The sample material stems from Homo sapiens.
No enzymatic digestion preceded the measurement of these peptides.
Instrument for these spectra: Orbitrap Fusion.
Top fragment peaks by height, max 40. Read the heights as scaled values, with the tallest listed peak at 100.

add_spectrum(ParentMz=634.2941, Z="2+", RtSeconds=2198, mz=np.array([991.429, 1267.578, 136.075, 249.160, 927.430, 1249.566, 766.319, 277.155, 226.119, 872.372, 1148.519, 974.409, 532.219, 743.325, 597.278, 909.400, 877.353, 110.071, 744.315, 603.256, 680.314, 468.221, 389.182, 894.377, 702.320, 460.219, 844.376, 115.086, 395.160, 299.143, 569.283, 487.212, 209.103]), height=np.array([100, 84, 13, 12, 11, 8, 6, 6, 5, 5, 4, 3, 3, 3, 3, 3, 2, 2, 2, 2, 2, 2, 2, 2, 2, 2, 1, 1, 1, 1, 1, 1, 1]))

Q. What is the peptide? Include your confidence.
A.
#1 YLPQYAHM(+15.99)QT (prob. 0.99)

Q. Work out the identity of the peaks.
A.
y3: 395.160
y4: 532.219
y5: 603.256
y6: 766.319
y7: 894.377
y8: 991.429
b2: 277.155
b9: 1148.519
y4-CH4SO: 468.221
y6-CH4SO: 702.320
y7-NH3: 877.353
y8-CH4SO: 927.430
y8-NH3: 974.409
y8-H2O²⁺: 487.212
a2: 249.160
parent: 1267.578
AH internal: 209.103
PQ internal: 226.119
PQY internal: 389.182
PQYA internal: 460.219
PQYAH internal: 597.278
PQYAHM(+15.99) internal: 744.315
imm. H: 110.071
imm. Y: 136.075

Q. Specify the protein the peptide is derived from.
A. RNA-binding motif, single-stranded-interacting protein 1 (RBMS1, P29558), residues 366 to 375.

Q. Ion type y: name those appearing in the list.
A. y3, y4, y5, y6, y7 and y8.